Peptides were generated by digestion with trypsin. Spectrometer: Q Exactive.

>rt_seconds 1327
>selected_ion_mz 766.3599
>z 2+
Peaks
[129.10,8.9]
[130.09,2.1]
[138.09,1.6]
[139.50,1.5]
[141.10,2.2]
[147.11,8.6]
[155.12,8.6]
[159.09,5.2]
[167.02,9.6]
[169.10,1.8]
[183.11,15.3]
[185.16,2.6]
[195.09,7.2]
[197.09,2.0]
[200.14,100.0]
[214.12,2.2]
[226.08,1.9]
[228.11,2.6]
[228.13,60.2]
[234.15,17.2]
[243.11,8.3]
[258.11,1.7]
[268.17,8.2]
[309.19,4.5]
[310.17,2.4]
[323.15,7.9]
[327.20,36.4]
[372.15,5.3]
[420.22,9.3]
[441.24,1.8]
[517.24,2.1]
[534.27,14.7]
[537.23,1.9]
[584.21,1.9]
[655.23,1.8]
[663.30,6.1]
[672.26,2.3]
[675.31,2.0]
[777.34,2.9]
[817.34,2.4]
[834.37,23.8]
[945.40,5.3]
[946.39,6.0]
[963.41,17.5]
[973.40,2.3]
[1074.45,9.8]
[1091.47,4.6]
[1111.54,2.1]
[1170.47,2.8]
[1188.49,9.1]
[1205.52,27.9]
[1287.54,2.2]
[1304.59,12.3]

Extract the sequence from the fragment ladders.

The precursor appears at m/z 766.3599 with charge 2+; its neutral mass is 1530.705 Da.

For the y series, read from the C-terminus and start from water plus a proton (19.018):
y1 147.11: +128.09 = K
y2 234.15: +87.04 = S
y3 420.22: +186.07 = W
y4 534.27: +114.05 = N
y5 663.30: +129.03 = E
y7 834.37: +171.07 = possibly G + N
y8 963.41: +129.04 = E
y9 1091.47: +128.06 = Q
y10 1205.52: +114.05 = N
y11 1304.59: +99.07 = V
Last y -> MH+ (whole peptide): 227.12 = possibly A + R, or L/I + N, or Q + V

In the b series, reading runs from the N-terminus and begins at a proton (1.007):
b2 228.13: +227.12 = possibly A + R, or L/I + N, or Q + V
b3 327.20: +99.07 = V

Sequence with mass gaps: [227.12 Da]VNQE[171.07 Da]ENWSK.

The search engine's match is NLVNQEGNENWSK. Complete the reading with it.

227.12 = NL (calculated 227.127)
171.07 = GN (calculated 171.064)
Total: 1530.706 Da calculated, 1530.705 Da from the precursor.

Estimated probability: 0.99
Explained peaks:
- 147.11: y1
- 234.15: y2
- 420.22: y3
- 534.27: y4
- 663.30: y5
- 834.37: y7
- 963.41: y8
- 1091.47: y9
- 1205.52: y10
- 1304.59: y11
- 228.13: b2
- 327.20: b3
- 129.10: y1-H2O
- 130.09: y1-NH3
- 517.24: y4-NH3
- 817.34: y7-NH3
- 945.40: y8-H2O
- 946.39: y8-NH3
- 1074.45: y9-NH3
- 537.23: y9-H2O^2
- 1188.49: y10-NH3
- 309.19: b3-H2O
- 310.17: b3-NH3
- 200.14: a2
- 214.12: int(VN)
- 243.11: int(NQ)
- 258.11: int(QE)
- 372.15: int(NQE)
- 159.09: imm(W)